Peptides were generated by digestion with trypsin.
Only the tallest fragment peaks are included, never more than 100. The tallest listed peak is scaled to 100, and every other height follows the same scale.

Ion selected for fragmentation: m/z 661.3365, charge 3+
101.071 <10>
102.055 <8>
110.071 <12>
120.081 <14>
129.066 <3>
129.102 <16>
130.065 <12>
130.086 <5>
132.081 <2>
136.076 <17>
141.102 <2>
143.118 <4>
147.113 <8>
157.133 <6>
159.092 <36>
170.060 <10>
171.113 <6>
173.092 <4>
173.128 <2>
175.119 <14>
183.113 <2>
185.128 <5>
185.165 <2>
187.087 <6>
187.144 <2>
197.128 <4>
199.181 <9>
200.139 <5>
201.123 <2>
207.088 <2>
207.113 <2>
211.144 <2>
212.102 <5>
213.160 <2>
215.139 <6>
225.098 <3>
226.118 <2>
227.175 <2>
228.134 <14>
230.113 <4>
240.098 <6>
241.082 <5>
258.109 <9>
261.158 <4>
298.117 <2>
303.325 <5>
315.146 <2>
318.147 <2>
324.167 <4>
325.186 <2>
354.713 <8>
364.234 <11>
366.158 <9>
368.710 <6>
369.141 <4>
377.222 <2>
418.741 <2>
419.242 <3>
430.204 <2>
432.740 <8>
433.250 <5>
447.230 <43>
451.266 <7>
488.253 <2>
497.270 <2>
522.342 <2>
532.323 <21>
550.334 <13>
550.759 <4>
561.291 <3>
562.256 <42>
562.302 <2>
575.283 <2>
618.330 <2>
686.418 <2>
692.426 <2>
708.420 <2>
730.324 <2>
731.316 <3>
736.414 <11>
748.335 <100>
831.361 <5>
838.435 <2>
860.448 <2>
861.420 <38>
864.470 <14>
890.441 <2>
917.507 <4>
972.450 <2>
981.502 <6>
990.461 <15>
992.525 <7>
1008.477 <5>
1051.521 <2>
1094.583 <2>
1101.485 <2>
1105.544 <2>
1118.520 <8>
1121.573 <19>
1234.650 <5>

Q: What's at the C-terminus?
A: Arginine (R).

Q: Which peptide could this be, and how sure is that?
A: LIHSVWQQEIWDSNAR
ID confidence: secure, 99%
Could also be: none

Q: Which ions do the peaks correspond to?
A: 748.335 is y6; 447.230 is y4; 562.256 is y5; 861.420 is y7; 159.092 is imm W; 532.323 is b5-H2O; 1121.573 is b9; 990.461 is y8; 864.470 is b7; 175.119 is y1; 550.334 is b5; 110.071 is imm H; 364.234 is b3; 736.414 is b6; 101.071 is imm Q; 258.109 is internal-QE; 199.181 is a2; 366.158 is y6-NH3++; 1118.520 is y9; 102.055 is imm E; 432.740 is b7++; 992.525 is b8; 451.266 is b4; 240.098 is internal-QE-H2O; 368.710 is b6++; 1234.650 is b10; 230.113 is internal-QE-CO; 550.759 is y9-H2O++; 324.167 is internal-HSV; 561.291 is b9++; 731.316 is y6-NH3; 225.098 is internal-HS; 522.342 is a5; 430.204 is y4-NH3; 730.324 is y6-H2O; 207.088 is internal-HS-H2O; 315.146 is internal-WQ; 227.175 is b2; 1101.485 is y9-NH3; 708.420 is a6; 488.253 is b8-NH3++; 972.450 is y8-H2O

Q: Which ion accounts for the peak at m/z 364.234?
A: m/z 364.234 is b3: the first 3 residues (LIH), charge 1+.

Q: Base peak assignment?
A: The ion y6 gives the peak at m/z 748.335; it corresponds to the last 6 residues (WDSNAR), charge 1+.

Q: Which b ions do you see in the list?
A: b2, b3, b4, b5, b6, b7, b8, b9 and b10.

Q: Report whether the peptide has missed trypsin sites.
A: The peptide contains none.